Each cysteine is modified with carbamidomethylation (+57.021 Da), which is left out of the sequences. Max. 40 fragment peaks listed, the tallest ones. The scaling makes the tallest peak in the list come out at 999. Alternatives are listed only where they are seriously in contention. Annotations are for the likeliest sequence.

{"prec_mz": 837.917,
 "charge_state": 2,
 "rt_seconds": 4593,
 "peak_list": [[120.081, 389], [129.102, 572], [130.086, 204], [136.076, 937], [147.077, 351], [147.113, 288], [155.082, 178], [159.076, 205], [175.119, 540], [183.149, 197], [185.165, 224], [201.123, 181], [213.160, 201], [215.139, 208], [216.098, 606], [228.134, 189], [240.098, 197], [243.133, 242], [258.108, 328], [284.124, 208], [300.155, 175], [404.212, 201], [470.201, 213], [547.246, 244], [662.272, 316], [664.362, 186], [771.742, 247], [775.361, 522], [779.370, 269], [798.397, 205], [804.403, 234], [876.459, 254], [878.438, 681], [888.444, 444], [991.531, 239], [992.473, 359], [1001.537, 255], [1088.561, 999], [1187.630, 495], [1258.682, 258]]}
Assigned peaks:
175.119 → y1 +R
547.246 → y4 +EQD
662.272 → y5 +D
775.361 → y6 +L
888.444 → y7 +L
1001.537 → y8 +L
1088.561 → y9 +S
1187.630 → y10 +V
1258.682 → y11 +A
216.098 → b2 +NT
470.201 → b5-H2O
Leading candidate: NTNSAVSLLLDEQDR
Match confidence: almost certain, 99%
Molecular formula: C68H115N21O28 | Bonds covered: 10 of 14 | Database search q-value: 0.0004 | Organism: Giardia intestinalis | Stretches of unproven order: N1-T2, N3-S4, E12-D14

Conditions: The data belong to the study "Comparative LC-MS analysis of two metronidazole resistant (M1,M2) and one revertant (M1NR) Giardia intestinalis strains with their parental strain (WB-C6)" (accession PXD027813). Organism of origin: Giardia lamblia ATCC 50803. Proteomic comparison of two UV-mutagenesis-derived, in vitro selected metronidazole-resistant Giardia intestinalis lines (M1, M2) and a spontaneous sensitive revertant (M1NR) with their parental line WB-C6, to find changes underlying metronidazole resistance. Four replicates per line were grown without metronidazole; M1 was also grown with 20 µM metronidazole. Experimental condition: material: trophozoite cells; medium: TYI-S-33; strain: WB-C6; genotype: parental, metronidazole sensitive. Proteins were digested with trypsin. Instrument used: Q Exactive Plus. Fragmentation used: HCD.